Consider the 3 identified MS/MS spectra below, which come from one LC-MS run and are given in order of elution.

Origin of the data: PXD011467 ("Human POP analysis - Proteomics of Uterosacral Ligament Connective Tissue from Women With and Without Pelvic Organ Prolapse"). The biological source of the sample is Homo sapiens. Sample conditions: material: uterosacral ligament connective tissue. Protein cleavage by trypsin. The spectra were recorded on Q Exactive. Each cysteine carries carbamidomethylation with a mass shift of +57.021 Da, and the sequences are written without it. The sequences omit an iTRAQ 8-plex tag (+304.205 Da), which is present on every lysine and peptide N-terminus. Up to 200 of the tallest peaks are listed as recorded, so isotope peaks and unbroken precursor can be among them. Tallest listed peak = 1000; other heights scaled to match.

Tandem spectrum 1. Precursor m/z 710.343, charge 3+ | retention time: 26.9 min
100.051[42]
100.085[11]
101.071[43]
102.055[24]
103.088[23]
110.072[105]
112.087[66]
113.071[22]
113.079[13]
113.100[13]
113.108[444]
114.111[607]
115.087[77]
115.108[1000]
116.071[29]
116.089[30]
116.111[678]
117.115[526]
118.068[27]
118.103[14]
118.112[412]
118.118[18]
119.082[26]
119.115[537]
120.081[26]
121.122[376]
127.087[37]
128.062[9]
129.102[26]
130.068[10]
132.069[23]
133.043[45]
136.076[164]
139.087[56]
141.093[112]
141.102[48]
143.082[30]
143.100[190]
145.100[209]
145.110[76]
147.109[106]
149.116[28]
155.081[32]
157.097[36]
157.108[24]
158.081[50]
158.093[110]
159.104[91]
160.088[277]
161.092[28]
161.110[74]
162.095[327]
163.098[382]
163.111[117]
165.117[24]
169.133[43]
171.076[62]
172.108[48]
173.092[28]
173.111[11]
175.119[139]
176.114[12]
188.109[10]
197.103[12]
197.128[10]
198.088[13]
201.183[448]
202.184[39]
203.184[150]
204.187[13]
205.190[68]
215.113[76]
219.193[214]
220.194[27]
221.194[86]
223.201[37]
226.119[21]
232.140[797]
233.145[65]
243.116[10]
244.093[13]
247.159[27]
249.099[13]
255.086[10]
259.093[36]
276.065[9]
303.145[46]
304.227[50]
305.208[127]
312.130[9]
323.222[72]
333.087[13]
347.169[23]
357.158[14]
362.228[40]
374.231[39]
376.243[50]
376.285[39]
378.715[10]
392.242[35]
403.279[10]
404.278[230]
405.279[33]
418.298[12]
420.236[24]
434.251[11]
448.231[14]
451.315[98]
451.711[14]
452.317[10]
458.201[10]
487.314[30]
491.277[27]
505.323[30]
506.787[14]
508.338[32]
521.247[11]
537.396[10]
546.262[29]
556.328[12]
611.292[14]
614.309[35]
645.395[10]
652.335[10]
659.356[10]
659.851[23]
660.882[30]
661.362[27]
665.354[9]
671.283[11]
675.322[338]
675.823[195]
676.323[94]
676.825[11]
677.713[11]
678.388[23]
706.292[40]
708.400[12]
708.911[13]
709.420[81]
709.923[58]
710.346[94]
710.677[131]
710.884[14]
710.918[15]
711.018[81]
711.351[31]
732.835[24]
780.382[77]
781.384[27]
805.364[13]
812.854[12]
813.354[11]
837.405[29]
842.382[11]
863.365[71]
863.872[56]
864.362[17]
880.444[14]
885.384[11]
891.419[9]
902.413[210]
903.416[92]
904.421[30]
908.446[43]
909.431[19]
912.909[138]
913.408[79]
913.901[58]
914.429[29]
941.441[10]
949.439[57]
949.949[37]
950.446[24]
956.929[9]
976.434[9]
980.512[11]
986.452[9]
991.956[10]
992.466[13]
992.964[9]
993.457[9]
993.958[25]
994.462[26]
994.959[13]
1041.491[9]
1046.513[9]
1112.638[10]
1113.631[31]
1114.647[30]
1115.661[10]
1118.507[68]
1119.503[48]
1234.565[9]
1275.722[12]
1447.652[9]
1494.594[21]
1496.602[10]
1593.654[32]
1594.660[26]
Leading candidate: VTCDGAYRPVCAQDGR, very high
Peaks accounted for:
tag reporter	115.11
y2	232.14
tag reporter	116.11
tag reporter	114.11
tag reporter	119.12
tag reporter	117.12
tag reporter	113.11
tag reporter	118.11
tag reporter	121.12
y12++	675.32
b1	404.28
y8	902.41
y12++ isotope	675.82
imm. Y	136.08
y1	175.12
precursor+++ isotope	710.68
y1-NH3	158.09
y12++ 2nd isotope	676.32
precursor+++	710.35
y8 isotope	903.42
precursor+++ 2nd isotope	711.02
b4	780.38
y2-NH3	215.11
y15++	863.37
imm. R-NH3	112.09
y2 isotope	233.15
b14++	949.44
y15++ isotope	863.87
imm. C(cam)	133.04
imm. Q	101.07
b6	908.45
y6	706.29
a1	376.29
b14++ isotope	949.95
b8++	614.31
b1 isotope	405.28
precursor+++ 3rd isotope	711.35
b2	505.32
y8 2nd isotope	904.42
b2-H2O	487.31
b5	837.41
y5	546.26
b4 isotope	781.38
b14++ 2nd isotope	950.45
y1-H2O	157.11
y13++	732.84
y3	347.17
tag reporter	118.12
y10++	611.29
y8++	451.71
int. GAYR	448.23
a6	880.44
tag reporter	118.10
int. PVC	357.16
int. CDG	333.09
int. DGA	244.09
y7	805.36
y14++	812.85
int. PVCAQD	671.28
y8-NH3	885.38
y14++ isotope	813.35
y12++ 3rd isotope	676.83
y9-NH3++	521.25
y4-NH3	458.20
y9-NH3	1041.49
y13-NH3	1447.65
b3	665.35

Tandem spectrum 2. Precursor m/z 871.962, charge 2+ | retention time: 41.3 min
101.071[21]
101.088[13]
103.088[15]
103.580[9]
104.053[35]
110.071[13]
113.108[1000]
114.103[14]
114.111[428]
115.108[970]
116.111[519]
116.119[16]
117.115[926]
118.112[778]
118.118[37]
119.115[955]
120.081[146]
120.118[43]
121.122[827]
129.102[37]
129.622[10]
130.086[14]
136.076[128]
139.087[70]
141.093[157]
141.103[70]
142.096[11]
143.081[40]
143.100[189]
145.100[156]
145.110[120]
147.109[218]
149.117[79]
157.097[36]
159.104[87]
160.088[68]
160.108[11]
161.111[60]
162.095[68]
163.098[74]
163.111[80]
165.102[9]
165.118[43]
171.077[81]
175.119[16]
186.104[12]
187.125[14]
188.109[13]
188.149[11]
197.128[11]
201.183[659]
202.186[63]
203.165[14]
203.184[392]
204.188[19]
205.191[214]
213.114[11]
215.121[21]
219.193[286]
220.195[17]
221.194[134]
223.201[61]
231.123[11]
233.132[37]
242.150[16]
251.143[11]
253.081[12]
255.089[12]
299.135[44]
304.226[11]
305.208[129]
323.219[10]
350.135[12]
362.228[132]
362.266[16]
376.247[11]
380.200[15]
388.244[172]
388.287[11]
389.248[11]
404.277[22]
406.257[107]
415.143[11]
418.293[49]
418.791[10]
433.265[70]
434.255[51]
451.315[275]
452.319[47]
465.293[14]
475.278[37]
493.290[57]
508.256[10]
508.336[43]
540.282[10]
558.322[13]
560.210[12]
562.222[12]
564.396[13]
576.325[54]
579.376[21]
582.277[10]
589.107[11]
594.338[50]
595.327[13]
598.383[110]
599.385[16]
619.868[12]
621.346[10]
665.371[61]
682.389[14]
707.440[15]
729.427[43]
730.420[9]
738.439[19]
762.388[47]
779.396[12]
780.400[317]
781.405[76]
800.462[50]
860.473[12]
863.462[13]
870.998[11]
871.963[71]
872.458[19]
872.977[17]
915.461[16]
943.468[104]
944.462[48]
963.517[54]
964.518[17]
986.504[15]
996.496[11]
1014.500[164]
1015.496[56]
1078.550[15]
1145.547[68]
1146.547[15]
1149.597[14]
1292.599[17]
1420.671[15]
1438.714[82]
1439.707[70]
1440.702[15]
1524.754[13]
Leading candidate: TSTADYAMFK, very high
Peaks accounted for:
tag reporter	113.11
tag reporter	115.11
tag reporter	119.12
tag reporter	117.12
tag reporter	121.12
tag reporter	118.11
tag reporter	116.11
tag reporter	114.11
b5	780.40
y1	451.32
b7	1014.50
imm. Y	136.08
y2	598.38
b1	406.26
b6	943.47
b5 isotope	781.41
precursor++	871.96
b8	1145.55
b4	665.37
b2	493.29
b7 isotope	1015.50
y5	963.52
b3-H2O	576.33
y4	800.46
b3	594.34
b5-H2O	762.39
y1 isotope	452.32
tag reporter	120.12
y3	729.43
tag reporter	118.12
b2-H2O	475.28
imm. M	104.05
precursor++ isotope	872.46
b9	1292.60
y5 isotope	964.52
y2 isotope	599.39
tag reporter	116.12
y6	1078.55
a7	986.50
b8 isotope	1146.55
a2	465.29
tag reporter	114.10
y7	1149.60
precursor-NH3++	863.46
int. ADY	350.14
b7-H2O	996.50

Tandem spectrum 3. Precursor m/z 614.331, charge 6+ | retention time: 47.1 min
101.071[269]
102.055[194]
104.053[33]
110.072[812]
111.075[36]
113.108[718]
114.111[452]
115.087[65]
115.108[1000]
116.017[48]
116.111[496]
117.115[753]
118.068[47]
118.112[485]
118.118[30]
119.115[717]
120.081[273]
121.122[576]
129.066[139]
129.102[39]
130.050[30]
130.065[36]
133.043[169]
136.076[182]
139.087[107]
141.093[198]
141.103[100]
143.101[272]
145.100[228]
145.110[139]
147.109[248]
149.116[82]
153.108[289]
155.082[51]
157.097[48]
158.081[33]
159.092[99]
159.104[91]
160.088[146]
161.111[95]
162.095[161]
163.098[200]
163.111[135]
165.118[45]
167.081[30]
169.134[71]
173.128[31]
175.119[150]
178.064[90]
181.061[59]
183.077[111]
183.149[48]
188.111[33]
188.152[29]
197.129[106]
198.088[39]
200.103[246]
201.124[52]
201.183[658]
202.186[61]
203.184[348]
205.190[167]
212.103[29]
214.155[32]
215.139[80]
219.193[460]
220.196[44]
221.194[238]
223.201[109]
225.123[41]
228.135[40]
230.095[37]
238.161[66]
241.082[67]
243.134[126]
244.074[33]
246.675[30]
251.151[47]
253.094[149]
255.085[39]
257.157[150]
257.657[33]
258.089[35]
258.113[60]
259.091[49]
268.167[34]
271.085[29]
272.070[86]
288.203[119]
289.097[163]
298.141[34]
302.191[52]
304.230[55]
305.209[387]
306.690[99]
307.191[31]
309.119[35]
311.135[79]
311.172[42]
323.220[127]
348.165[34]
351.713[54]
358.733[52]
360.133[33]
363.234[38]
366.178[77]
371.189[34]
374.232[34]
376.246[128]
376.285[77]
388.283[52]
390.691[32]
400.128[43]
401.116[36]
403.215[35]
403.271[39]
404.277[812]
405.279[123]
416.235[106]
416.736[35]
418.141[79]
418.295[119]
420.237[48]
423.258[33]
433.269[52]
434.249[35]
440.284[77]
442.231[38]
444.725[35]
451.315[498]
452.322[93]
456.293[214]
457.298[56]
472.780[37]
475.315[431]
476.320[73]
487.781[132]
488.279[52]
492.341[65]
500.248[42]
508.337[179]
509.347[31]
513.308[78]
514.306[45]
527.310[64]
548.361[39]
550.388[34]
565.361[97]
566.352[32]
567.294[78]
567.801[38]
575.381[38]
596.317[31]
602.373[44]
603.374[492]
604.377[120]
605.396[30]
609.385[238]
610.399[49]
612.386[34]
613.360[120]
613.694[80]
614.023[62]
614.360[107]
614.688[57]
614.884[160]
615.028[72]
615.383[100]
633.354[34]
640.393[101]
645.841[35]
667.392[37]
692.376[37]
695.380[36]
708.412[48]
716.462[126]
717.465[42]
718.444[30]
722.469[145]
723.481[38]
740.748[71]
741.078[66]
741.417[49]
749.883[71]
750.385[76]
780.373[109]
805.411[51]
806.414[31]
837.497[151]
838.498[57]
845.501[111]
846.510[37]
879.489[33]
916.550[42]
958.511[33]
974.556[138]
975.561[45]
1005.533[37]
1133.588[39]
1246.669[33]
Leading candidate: VAQLEAQCQEPCKDTVQIHDITGK, very high
Peaks accounted for:
tag reporter	115.11
imm. H	110.07
b1	404.28
tag reporter	117.12
tag reporter	113.11
tag reporter	119.12
tag reporter	121.12
y1	451.32
tag reporter	116.11
b3	603.37
tag reporter	118.11
tag reporter	114.11
b2	475.32
tag ion	305.21
imm. Q	101.07
y3	609.39
imm. E	102.06
y2	508.34
imm. C(cam)	133.04
y5	837.50
y4	722.47
y6	974.56
y6++	487.78
b4	716.46
b1 isotope	405.28
b3 isotope	604.38
b5	845.50
y1 isotope	452.32
int. CQE	418.14
a1	376.29
int. IHD	366.18
b2 isotope	476.32
y14+++	740.75
y14+++ isotope	741.08
y5 isotope	838.50
y6++ isotope	488.28
int. PCKD	805.41
y14+++ 2nd isotope	741.42
y10++	708.41
y6 isotope	975.56
int. CQE-H2O	400.13
b4 isotope	717.47
b6	916.55
int. AQLE	442.23
a3	575.38
b5 isotope	846.51
int. PCKDTV	1005.53
imm. H isotope	111.08
int. QLE	371.19
int. AQC	360.13
int. PCKD isotope	806.41
tag reporter	118.12